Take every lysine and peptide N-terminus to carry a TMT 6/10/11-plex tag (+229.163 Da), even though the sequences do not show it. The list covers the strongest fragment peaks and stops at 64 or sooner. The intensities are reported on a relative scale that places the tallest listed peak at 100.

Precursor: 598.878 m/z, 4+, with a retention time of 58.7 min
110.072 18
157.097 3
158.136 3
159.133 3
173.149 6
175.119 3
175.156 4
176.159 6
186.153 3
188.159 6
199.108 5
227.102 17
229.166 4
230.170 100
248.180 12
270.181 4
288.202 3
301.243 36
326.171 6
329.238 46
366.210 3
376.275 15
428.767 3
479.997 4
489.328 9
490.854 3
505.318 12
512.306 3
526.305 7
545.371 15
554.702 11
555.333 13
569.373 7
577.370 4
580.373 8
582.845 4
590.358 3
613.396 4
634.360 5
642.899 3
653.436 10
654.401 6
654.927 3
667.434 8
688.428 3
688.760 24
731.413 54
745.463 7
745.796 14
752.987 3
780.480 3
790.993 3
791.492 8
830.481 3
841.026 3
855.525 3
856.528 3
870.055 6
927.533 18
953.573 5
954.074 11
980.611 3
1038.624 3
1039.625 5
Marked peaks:
ion	m/z
y1 +K	376.275
y2 +E	505.318
y3 +E	634.360
y4 +P	731.413
y4(2+)	366.210
y5 +V	830.481
y6 +P	927.533
y7(2+) +K	642.899
y9(2+) +PK	870.055
y9(3+)	580.373
y10(3+) +V	613.396
y12(3+) +PE	688.760
b1 +V	329.238
b3 +PE	555.333
b4 +V	654.401
b7(3+) +PKK	489.328
b9(3+) +PV	554.702
a1	301.243
PE-CO internal	199.108
PE internal	227.102
PEV internal	326.171
PEVPK internal	780.480
intact tag	230.170
Matches:
#1 VPEVPKKPVPEEK [99%]
Modifications: only the fixed ones
Molecular formula: C100[13C]16H194N20[15N]4O28
Explained intensity: 64%
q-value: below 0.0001
Protein: Titin (TTN, A0A5F5PKC5)
Species: Equus caballus
Measured neutral mass: 2391.483 Da
Order not fixed by the main ion series: P2-E3, P5-K6

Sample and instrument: The material is from Equus caballus. Enzyme: trypsin. Which instrument? Q Exactive HF.